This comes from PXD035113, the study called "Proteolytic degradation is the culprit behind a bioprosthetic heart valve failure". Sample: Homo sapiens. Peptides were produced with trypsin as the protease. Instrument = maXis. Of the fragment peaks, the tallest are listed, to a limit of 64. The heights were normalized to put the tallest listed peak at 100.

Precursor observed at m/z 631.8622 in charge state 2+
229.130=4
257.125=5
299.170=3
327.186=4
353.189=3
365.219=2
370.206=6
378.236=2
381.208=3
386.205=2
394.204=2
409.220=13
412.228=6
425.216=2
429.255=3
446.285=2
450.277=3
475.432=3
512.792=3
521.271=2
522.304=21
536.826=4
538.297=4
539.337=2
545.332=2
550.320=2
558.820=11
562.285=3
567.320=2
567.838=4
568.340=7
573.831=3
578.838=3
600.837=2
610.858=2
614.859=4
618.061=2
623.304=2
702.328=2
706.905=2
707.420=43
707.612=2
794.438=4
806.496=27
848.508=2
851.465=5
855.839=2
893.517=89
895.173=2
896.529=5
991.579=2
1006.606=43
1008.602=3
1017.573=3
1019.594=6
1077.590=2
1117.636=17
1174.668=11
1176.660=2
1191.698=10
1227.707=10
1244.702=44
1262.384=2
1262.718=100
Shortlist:
  AGQLSVK[Carbamidomethyl]LYAR (90%)
Precursor error: -3.5 ppm
Bonds covered: 8 of 10
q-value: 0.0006
Protein match: Complement component C8 gamma chain (C8G, P07360)
Species: Homo sapiens
Observed mass: 1261.710 Da
Matched peaks: precursor+ 1262.718, y7+ 893.517, y5+ 707.420, y8+ 1006.606, y6+ 806.496, y4+ 522.304, y9-NH3+ 1117.636, y3+ 409.220, y10-NH3+ 1174.668, b4+ 370.206, b3+ 257.125, y9++ 567.838, b6-H2O+ 538.297, a3+ 229.130, b9+ 1017.573, int(GQL) 299.170, int(GQLS) 386.205